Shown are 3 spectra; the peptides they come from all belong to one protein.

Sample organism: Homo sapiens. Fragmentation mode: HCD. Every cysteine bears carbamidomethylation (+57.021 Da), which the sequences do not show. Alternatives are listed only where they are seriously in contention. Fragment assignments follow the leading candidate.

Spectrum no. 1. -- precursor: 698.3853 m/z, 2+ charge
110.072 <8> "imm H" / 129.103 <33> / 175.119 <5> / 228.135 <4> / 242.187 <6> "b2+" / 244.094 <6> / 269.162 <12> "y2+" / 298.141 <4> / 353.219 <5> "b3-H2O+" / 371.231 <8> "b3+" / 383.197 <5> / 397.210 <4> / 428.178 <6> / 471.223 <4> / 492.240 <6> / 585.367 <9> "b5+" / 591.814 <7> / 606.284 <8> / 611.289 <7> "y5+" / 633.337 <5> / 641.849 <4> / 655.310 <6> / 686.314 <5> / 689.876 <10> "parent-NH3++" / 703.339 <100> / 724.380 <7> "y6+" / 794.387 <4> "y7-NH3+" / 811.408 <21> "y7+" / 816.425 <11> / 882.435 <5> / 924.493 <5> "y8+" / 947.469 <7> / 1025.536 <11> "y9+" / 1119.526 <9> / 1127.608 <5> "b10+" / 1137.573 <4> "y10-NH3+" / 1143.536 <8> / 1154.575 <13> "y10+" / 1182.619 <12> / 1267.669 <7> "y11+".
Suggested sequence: KLETLSLNNNHL
Assignment confidence: 99%

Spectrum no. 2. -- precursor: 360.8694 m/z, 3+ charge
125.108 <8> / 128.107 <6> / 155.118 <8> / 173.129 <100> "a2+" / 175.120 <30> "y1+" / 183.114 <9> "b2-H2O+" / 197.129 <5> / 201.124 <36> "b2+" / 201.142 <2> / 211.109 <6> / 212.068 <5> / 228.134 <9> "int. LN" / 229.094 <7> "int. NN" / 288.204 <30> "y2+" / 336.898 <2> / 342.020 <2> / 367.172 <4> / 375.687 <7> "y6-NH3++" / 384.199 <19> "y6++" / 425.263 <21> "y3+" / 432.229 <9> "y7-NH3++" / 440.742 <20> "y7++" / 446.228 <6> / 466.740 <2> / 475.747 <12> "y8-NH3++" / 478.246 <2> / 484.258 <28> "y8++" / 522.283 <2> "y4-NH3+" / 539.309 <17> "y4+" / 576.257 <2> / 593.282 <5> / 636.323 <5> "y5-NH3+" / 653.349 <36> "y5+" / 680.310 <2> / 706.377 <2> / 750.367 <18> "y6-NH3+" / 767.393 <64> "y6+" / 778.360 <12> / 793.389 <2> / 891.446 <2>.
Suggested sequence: LSLNNNHLR
Assignment confidence: 99%

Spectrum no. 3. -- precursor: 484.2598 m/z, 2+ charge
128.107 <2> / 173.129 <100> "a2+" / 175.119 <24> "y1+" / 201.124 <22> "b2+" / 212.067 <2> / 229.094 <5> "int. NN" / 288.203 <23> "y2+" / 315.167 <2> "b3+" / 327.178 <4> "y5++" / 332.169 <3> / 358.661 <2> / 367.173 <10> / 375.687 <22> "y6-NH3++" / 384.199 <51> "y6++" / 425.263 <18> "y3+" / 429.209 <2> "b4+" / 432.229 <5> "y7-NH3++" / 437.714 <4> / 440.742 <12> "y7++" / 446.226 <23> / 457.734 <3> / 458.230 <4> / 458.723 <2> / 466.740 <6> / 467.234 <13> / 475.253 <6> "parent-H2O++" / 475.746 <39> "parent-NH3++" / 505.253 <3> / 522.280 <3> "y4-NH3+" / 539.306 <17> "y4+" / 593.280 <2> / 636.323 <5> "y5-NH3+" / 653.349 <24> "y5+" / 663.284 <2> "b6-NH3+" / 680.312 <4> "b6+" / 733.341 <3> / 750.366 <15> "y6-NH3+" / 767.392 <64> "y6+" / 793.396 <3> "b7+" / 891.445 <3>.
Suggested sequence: SLNNNHLR
Assignment confidence: 99%

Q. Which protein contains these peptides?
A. Leucine-rich repeat-containing protein 57 (LRRC57, Q8N9N7).

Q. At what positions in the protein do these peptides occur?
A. KLETLSLNNNHL (86-97), LSLNNNHLR (90-98), SLNNNHLR (91-98).

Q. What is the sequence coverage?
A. 5% of the protein: 13 of 239 residues.